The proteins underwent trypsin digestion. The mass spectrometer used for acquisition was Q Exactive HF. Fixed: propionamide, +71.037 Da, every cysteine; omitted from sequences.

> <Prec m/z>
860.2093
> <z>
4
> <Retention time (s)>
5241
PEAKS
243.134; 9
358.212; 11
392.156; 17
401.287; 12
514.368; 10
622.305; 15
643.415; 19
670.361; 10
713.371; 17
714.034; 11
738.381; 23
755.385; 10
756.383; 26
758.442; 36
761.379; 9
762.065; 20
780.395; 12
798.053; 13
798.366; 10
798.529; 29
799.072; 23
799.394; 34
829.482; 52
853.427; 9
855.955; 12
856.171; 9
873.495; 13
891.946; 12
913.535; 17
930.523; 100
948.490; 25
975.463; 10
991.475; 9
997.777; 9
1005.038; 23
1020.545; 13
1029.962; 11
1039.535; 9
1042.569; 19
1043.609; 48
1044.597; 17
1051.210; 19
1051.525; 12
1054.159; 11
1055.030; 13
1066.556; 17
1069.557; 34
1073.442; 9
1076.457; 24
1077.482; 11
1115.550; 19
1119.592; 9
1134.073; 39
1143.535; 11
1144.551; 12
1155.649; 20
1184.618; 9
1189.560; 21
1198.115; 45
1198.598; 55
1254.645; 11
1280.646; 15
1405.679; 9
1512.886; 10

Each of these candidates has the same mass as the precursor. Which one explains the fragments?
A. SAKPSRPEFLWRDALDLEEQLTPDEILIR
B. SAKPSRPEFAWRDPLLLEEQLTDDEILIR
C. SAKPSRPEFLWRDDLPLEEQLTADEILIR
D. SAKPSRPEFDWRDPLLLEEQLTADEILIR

The answer is D. Matched b and y ions: 5 for A, 5 for B, 18 for C and 20 for D.

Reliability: 0.99
Annotated peaks: [(401.287, "y3"), (514.368, "y4"), (643.415, "y5"), (758.442, "y6"), (829.482, "y7"), (930.523, "y8"), (1043.609, "y9"), (1051.210, "y26+++"), (1115.550, "b10"), (891.946, "b15++"), (948.490, "b16++"), (1005.038, "b17++"), (670.361, "b17+++"), (1069.557, "b18++"), (713.371, "b18+++"), (1134.073, "b19++"), (756.383, "b19+++"), (1198.115, "b20++"), (799.072, "b20+++"), (1254.645, "b21++"), (855.955, "precursor-NH3++++"), (243.134, "int LE")]